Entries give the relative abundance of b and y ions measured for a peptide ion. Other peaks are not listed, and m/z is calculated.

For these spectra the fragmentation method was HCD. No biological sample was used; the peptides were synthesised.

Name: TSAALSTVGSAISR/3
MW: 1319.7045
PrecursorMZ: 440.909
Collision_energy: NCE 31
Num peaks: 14
175.1190 84 y1
189.0870 14 b2
260.1241 9 b3
262.1510 14 y2
267.1557 6 y5^2
331.1612 37 b4
375.2350 38 y3
444.2453 15 b5
446.2722 47 y4
533.3042 44 y5
590.3256 100 y6
610.3357 4 y13^2
689.3940 19 y7
877.4738 2 y9

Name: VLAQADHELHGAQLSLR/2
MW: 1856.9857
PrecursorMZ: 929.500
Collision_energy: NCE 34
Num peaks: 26
175.1190 100 y1
213.1598 36 b2
284.1969 10 b3
288.2030 10 y2
375.2350 15 y3
488.3191 7 y4
598.3195 9 b6
616.3777 10 y5
630.8440 33 y11^2
687.4148 9 y6
688.3575 9 y12^2
723.8760 19 y13^2
735.3784 19 b7
744.4363 73 y7
787.9053 9 y14^2
823.4239 39 y15^2
864.4210 40 b8
879.9659 14 y16^2
881.4952 86 y8
977.5051 19 b9
994.5792 79 y9
1114.5640 11 b10
1123.6218 45 y10
1260.6808 51 y11
1375.7076 31 y12
1446.7448 28 y13

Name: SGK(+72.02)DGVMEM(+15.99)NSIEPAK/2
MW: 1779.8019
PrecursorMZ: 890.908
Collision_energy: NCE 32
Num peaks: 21
147.1128 49 y1
315.2027 100 y3
345.1768 72 b3
444.2453 28 y4
460.2038 29 b4
512.2097 2 b9^2
517.2253 8 b5
557.3293 17 y5
583.2650 8 y10^2
616.2937 13 b6
644.3614 6 y6
758.4043 5 y7
817.8555 8 b15^2
905.4397 40 y8
1023.4122 2 b9
1034.4823 15 y9
1165.5228 44 y10
1264.5912 6 y11
1321.6127 4 y12
1436.6396 6 y13
1563.6665 1 b14

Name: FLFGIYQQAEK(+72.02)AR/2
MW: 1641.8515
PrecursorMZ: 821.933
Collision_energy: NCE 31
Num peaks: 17
175.1190 58 y1
246.1561 39 y2
261.1598 55 b2
408.2282 8 b3
446.2722 33 y3
465.2496 17 b4
533.2698 12 y8^2
575.3148 22 y4
578.3337 7 b5
646.3519 30 y5
699.3586 100 b11^2
869.4556 11 b7
902.4690 64 y7
1065.5323 74 y8
1178.6165 2 y9
1197.5939 7 b10
1235.6378 62 y10

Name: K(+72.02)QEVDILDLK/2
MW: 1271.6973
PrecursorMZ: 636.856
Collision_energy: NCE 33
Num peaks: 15
147.1128 39 y1
260.1969 66 y2
329.1819 69 b2
375.2238 31 y3
458.2245 35 b3
488.3079 25 y4
557.2930 15 b4
601.3920 24 y5
672.3199 6 b5
716.4189 28 y6
785.4039 10 b6
815.4873 26 y7
944.5299 100 y8
1013.5150 4 b8
1072.5885 20 y9

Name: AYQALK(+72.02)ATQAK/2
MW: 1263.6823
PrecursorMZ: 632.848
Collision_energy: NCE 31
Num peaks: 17
147.1128 63 y1
218.1499 21 y2
235.1077 50 b2
346.2085 19 y3
363.1663 59 b3
434.2034 36 b4
447.2562 47 y4
518.2933 62 y5
524.2771 2 b9^2
547.2875 13 b5
718.4094 100 y6
818.4407 3 b7
831.4935 38 y7
902.5306 80 y8
919.4883 22 b8
1030.5891 33 y9
1193.6525 1 y10

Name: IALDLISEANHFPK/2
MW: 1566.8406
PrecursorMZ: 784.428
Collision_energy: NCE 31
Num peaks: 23
147.1128 59 y1
185.1284 73 b2
244.1656 100 y2
298.2125 23 b3
391.2340 11 y3
413.2395 61 b4
521.7695 2 y9^2
526.3235 18 b5
528.2929 9 y4
635.8250 4 y11^2
642.3358 17 y5
692.3670 14 y12^2
713.3729 19 y6
727.8856 12 y13^2
842.4155 15 y7
855.4822 1 b8
926.5193 6 b9
929.4476 79 y8
1042.5316 17 y9
1270.6426 10 y11
1324.6896 3 b12
1383.7267 1 y12
1454.7638 7 y13